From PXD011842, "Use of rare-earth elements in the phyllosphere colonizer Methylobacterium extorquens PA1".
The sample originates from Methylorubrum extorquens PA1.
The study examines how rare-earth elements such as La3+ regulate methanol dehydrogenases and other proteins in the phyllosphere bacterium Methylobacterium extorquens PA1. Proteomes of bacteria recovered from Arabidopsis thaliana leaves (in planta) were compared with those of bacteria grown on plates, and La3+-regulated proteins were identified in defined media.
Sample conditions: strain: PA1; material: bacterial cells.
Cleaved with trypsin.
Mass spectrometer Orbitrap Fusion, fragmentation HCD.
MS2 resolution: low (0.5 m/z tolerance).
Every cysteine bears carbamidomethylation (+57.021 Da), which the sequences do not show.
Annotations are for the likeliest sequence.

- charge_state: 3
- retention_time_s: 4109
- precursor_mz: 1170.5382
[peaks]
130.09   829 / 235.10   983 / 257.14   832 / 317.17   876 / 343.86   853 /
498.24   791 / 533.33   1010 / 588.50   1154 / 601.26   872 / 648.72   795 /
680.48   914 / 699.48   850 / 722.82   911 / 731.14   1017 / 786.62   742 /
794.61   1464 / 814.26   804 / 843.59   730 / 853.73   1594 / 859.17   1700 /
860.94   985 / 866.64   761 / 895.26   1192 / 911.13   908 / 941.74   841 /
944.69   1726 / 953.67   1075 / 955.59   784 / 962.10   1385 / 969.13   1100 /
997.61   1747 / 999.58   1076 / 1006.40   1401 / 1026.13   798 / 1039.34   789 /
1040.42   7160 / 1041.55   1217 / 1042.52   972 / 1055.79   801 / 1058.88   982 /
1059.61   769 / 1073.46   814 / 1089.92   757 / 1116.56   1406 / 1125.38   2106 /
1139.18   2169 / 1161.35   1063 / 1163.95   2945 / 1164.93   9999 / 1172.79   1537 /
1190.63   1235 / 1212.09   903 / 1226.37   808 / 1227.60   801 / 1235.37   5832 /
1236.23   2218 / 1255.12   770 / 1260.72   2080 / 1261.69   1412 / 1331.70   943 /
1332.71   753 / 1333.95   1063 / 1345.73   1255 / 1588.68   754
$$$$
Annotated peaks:
130.09	y_1-NH3
317.17	y_3
533.33	y_5
680.48	y_6
794.61	y_15++
843.59	y_7
859.17	y_16++
944.69	y_8
1040.42	b_9
1041.55	b_9 13C
1073.46	y_20++
1089.92	b_20++
1125.38	b_21++
1226.37	b_23++ or y_23-H2O++
1235.37	y_23++
1260.72	y_11
1261.69	y_11 13C
1331.70	y_12
1332.71	y_12 13C
1333.95	b_25++
1345.73	b_12-H2O
Proposed sequence: FYRGDTGNEPPENLSDEAGKAAMNTYFSEGLK as its M+1 isotope - 0.40; else FYRGDTGNEPPENLSDEAGKAAMN(+0.98)TYFSEGLK - 0.40; else FYRGDTGNEPPEN(+0.98)LSDEAGKAAMNTYFSEGLK - 0.10
Neutral mass: 3508.593 Da (M+1 peak)